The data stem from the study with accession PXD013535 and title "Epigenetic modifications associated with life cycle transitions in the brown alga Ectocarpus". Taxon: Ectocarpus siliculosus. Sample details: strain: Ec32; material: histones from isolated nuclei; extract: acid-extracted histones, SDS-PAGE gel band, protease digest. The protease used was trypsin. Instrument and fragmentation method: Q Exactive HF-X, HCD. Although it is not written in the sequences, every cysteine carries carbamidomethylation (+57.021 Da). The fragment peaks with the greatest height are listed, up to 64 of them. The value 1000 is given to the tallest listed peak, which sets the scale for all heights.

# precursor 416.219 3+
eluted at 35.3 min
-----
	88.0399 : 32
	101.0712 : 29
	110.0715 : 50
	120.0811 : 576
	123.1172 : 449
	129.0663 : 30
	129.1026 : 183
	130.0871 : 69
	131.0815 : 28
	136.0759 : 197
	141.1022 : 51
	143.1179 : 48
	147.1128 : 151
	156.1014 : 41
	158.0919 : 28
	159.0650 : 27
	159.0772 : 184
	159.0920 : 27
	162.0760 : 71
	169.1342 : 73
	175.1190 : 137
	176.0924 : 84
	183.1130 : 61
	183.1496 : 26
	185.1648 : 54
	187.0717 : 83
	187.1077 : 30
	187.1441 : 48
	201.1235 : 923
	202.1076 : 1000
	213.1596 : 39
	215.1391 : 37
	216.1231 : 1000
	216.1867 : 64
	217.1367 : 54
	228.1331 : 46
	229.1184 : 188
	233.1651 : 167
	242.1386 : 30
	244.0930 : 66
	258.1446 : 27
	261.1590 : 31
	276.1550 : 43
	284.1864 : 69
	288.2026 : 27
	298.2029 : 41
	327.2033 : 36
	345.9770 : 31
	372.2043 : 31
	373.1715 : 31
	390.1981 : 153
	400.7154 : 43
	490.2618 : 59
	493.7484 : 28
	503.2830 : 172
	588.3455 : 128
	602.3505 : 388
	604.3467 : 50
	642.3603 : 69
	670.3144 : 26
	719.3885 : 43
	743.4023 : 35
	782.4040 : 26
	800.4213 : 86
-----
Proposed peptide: FLDAGTGTHSLK
Estimated confidence: 90%
Alternative assignments: none found
Modified residues: none
Molecular formula: C55H87N15O18
Calculated mass: 1245.6354 Da
Bond coverage: 5 of 11
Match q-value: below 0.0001
Precursor neutral mass: 1245.635 Da
Residues the ladder does not order: F1-L2, D3-A4, G7-L11
Matched peaks: 88.0399 immonium D, 110.0715 immonium H, 120.0811 immonium F, 129.1026 y1-H2O, 130.0871 y1-NH3, 147.1128 y1, 233.1651 a2, 261.1590 b2, 372.2043 y7++, 400.7154 y8++, 493.7484 y10++, 642.3603 y6, 743.4023 y7, 782.4040 y8-H2O, 800.4213 y8